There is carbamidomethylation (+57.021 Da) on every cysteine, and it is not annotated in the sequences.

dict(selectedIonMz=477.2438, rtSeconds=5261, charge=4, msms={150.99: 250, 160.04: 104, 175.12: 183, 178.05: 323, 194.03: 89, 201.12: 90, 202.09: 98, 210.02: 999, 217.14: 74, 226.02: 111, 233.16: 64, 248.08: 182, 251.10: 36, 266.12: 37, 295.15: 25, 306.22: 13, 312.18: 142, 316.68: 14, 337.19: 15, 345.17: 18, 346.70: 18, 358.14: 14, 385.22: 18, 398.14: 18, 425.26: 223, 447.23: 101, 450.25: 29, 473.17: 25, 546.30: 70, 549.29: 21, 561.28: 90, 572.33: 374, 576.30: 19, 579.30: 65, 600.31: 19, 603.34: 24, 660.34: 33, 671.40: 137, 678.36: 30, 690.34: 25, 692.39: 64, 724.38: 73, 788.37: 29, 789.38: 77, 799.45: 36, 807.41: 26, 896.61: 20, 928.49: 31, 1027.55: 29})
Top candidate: DGQEAIHQVEQVFIHR
Conf.: 99%
Other candidates: none
Elemental formula: C83H128N26O26; Monoisotopic mass: 1904.9493 Da; Precursor mass error: -1.7 ppm; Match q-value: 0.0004; Taxon: Salmo salar
What each peak is:
175.12 y1
312.18 y2
425.26 y3
572.33 y4
671.40 y5
799.45 y6
928.49 y7
1027.55 y8
295.15 y2-NH3
789.38 b14-NH3²⁺
450.25 internal-AIHQ

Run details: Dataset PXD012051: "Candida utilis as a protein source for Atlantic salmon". Species sampled: Salmo salar. Conditions of this sample: material: blood plasma. The digesting enzyme was trypsin. Analysis was carried out on Q Exactive.